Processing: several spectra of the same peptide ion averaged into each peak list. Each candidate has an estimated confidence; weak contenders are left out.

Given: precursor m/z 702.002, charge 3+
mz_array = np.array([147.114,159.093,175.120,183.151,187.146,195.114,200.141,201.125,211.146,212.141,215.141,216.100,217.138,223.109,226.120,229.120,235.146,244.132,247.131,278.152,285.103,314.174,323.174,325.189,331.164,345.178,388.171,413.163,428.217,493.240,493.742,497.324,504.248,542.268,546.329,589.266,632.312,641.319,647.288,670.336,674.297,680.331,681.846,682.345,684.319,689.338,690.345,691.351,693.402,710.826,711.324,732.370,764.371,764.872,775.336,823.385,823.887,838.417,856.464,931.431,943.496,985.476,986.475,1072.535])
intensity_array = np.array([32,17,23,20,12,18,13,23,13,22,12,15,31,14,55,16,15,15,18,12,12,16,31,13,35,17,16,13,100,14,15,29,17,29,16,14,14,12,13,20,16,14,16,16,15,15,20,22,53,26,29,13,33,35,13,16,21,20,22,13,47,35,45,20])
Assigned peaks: y1 +K 147.11, y5 546.33, y6 +F 693.40, y7 +Y 856.46, y8 +S 943.50, y9 +E 1072.54, b3 +KSE 345.18, b5 +PM[+15.9949] 589.27, b8 +LND 931.43, y14-NH3++ 823.39, y14-NH3++ isotope 823.89
Proposed sequence: KSEPM[+15.9949]LNDTESYFNTAIK - 0.99
Calculated mass: 2102.9830 Da
Bonds covered: 9 of 17
From protein: Maltose operon periplasmic protein (malM, P03841)
Protein positions: 251-268
Species: Escherichia coli
Residues whose order the peaks leave open: K1-E3, P4-M5, L6-D8, N14-I17

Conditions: Taxon: Escherichia coli. Fragmentation mode: HCD.